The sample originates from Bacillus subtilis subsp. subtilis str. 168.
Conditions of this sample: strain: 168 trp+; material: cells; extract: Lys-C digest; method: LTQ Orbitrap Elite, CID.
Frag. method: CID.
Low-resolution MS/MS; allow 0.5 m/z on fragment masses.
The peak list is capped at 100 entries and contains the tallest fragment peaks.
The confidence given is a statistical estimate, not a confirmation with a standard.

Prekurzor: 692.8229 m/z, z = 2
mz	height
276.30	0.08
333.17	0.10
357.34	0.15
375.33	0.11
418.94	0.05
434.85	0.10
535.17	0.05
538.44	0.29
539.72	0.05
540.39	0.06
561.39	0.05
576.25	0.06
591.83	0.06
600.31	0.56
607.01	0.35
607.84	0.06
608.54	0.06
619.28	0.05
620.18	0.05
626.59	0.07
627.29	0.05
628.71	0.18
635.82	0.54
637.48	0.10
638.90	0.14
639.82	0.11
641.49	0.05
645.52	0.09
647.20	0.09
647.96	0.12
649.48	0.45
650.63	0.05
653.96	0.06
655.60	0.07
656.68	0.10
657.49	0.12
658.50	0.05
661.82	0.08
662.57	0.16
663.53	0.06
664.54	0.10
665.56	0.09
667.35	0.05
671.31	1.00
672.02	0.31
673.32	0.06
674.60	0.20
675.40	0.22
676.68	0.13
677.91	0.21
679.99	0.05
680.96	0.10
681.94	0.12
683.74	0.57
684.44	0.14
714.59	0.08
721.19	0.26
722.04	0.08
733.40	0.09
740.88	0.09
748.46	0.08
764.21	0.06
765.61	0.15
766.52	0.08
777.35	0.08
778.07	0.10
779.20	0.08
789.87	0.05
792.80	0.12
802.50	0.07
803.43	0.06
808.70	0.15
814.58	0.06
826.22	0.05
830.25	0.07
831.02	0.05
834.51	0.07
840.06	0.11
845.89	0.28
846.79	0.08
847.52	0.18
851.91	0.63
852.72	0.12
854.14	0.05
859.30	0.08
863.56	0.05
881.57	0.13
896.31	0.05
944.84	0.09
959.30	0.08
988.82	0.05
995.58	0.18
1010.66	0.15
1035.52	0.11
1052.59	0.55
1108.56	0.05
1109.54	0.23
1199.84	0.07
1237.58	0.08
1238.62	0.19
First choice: [+43.0058]-AAFGNDEVYVEK
Estimated confidence: 0.85
Alternatives: another sequence or form 0.15
Modified residues: carbamylation on the N-terminus
Molecular formula: C61H89N15O22
Precursor error: +0.4 ppm
Explained intensity: 31%
Cleavages seen: 11 of 11
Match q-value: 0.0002
Protein match: Pyruvate carboxylase (pyc, Q9KWU4)
Residues: 195-206
Observed mass: 1383.631 Da
Peaks accounted for:
ion	m/z
prec-H2O²⁺	683.74
y10²⁺	600.31
y9	1052.59
y11²⁺	635.82
y4	538.44
b10	1109.54
b11	1238.62
b8	847.52
y8	995.58
y3-H2O	357.34
b9	1010.66
y7	881.57
y3	375.33
y9-NH3	1035.52
b3	333.17
y5	637.48
y2	276.30
b7 or y6-H2O	748.46
b6	619.28
y7-H2O	863.56